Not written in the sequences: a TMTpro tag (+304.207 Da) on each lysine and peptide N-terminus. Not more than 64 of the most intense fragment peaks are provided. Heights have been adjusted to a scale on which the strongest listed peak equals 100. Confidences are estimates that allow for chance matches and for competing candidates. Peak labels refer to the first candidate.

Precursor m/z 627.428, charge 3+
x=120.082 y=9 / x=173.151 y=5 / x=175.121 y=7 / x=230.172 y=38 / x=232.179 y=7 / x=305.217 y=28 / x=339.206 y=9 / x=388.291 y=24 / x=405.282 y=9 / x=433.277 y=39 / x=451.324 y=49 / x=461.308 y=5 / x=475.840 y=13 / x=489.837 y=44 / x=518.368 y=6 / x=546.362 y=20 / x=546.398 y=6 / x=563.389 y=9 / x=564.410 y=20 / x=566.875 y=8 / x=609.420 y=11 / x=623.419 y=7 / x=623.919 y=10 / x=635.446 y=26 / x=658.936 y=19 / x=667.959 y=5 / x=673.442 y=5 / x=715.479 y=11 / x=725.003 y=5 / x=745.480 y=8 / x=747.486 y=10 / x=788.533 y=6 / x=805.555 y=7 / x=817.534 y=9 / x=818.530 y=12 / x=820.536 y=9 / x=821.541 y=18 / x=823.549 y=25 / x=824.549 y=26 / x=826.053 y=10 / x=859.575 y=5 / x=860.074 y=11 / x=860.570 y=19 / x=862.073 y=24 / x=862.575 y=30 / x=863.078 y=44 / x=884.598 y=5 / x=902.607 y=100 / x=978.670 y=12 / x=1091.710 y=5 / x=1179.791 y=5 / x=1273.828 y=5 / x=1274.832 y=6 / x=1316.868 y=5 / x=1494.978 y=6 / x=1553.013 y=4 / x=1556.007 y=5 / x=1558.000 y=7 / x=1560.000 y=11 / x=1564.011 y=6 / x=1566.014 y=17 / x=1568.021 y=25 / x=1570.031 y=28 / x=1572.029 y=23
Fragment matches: 305.217 is tag ion, 339.206 is int(PGLA), 405.282 is a1, 433.277 is b1, 451.324 is y1, 489.837 is b3(2+), 518.368 is a2, 546.362 is b2, 546.398 is y2-H2O, 564.410 is y2, 566.875 is b5(2+), 623.419 is b6(2+), 623.919 is b6(2+) 13C, 635.446 is y3, 658.936 is b7(2+), 667.959 is y7(2+), 715.479 is b8(2+), 788.533 is y5-NH3, 805.555 is y5, 902.607 is y6, 978.670 is b3, 1316.868 is b7
Leading candidate: QLKPGLAIK - 0.99
Modifications: only the fixed ones
Elemental formula: C69[13C]21H157N15[15N]6O20
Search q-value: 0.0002
Protein: Ankyrin-2 (Ank2, Q8C8R3)
Neutral mass: 1879.262 Da
Order taken from the database: none

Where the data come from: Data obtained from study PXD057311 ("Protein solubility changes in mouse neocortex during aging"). Material from Mus musculus was analysed. Conditions of this sample: run type: fraction series; material: neocortex; fraction: basic pH fraction 42. Enzyme used for proteolysis: trypsin. Spectra from Orbitrap Exploris 480, fragmentation method HCD.